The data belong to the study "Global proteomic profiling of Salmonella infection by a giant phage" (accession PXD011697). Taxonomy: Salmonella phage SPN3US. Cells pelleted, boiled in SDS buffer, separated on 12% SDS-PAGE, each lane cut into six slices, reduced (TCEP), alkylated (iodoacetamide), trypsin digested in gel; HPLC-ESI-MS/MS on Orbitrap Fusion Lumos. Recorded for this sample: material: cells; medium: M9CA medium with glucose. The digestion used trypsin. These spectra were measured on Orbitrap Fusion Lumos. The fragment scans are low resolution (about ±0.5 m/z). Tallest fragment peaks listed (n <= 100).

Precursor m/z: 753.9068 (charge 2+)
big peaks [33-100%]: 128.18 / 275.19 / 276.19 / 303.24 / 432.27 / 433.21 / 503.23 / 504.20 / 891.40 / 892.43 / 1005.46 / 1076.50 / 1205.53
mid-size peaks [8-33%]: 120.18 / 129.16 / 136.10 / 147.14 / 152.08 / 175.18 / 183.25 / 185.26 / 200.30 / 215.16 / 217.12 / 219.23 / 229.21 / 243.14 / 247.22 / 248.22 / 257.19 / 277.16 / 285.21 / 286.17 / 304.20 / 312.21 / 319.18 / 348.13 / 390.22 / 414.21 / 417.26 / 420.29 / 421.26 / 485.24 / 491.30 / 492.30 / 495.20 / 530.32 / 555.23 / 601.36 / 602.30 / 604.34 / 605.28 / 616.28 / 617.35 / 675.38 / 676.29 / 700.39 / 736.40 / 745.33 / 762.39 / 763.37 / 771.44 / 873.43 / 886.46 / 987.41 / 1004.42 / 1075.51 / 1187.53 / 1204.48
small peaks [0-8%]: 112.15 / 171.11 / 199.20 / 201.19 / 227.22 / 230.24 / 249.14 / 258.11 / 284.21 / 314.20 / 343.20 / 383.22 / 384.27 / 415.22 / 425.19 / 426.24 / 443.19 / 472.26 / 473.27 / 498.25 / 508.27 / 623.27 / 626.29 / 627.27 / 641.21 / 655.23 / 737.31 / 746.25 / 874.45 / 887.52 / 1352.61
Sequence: (+42.01)-IFEALESALATATK - moderate
Marked peaks:
120.18,F immonium
128.18,a1
147.14,y1
275.19,a2
285.21,b2-H2O
303.24,b2
319.18,y3
414.21,b3-H2O
420.29,y4
432.27,b3
485.24,b4-H2O
491.30,y5
503.23,b4
604.34,y6
616.28,b5
675.38,y7
762.39,y8
873.43,y9-H2O
891.40,y9
1004.42,y10
1075.51,y11
1187.53,y12-NH3
1204.48,y12